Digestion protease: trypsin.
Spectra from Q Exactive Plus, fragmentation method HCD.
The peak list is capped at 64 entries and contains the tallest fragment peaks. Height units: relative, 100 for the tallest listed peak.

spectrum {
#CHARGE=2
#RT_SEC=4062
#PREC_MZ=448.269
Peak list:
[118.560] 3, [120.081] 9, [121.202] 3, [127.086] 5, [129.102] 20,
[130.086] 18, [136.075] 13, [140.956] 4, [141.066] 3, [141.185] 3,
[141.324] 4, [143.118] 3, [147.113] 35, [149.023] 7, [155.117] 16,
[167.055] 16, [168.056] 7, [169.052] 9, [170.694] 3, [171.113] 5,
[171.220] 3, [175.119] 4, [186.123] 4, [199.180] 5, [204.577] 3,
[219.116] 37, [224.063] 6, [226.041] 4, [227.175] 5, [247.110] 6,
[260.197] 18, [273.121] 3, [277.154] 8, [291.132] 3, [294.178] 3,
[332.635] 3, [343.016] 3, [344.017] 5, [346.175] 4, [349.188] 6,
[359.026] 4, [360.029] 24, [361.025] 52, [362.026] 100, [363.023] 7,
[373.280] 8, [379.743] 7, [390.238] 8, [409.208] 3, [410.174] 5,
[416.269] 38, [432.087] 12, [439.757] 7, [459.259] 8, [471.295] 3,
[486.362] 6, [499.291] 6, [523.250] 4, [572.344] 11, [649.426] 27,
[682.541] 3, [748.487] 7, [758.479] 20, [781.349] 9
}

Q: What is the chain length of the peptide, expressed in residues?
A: Residues: 7.

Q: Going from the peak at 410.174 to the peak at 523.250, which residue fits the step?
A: The step is 113.076; leucine or isoleucine (L/I) has residue mass 113.084 and matches it.

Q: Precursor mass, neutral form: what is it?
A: 894.523 Da, the result of (m/z minus 1.00728) times 2.

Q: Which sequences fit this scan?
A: M(ox)VYLIIK
Confidence in the match: confident, 99%

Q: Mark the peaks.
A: 147.113 is y1; 260.197 is y2; 373.280 is y3; 486.362 is y4; 649.426 is y5; 748.487 is y6; 247.110 is b2; 410.174 is b3; 523.250 is b4; 129.102 is y1-H2O; 130.086 is y1-NH3; 346.175 is b3-CH4SO; 459.259 is b4-CH4SO; 572.344 is b5-CH4SO; 219.116 is a2; 416.269 is prec-CH4SO 2+; 439.757 is prec-NH3 2+; 390.238 is internal YLI; 136.075 is immonium Y

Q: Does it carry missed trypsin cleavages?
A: Missed sites: 0.